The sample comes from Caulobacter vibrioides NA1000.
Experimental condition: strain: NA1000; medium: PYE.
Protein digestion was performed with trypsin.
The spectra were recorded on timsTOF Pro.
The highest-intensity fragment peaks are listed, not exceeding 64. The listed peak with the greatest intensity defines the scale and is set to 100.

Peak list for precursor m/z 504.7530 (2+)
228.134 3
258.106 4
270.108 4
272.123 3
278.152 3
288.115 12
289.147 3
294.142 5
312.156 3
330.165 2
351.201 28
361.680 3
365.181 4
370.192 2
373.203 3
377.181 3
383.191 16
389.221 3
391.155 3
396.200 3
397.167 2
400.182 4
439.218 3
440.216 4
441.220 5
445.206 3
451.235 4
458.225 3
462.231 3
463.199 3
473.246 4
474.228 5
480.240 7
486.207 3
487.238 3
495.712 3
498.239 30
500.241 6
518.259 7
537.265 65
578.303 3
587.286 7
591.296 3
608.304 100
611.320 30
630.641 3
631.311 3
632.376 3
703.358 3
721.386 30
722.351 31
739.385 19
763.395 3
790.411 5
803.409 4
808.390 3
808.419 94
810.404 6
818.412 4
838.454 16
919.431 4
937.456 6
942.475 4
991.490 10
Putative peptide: AESLAGEFGK
Conf.: 99%
Other contenders: n/a
Molecular formula: C44H69N11O16 | Theoretical neutral mass: 1007.4924 Da | Explained intensity: 57% | Bonds covered: 7 of 9 | Observed mass: 1007.491 Da | Stretches of unproven order: F8-K10
Ion assignments: 351.201 -> y(3)+, 480.240 -> y(4)+, 537.265 -> y(5)+, 608.304 -> y(6)+, 721.386 -> y(7)+, 808.419 -> y(8)+, 937.456 -> y(9)+, 288.115 -> b(3)+, 462.231 -> y(4)-H2O+, 790.411 -> y(8)-H2O+, 396.200 -> y(8)-NH3++, 270.108 -> b(3)-H2O+, 383.191 -> b(4)-H2O+, 258.106 -> internal AGE, 312.156 -> internal ESL-H2O, 330.165 -> internal ESL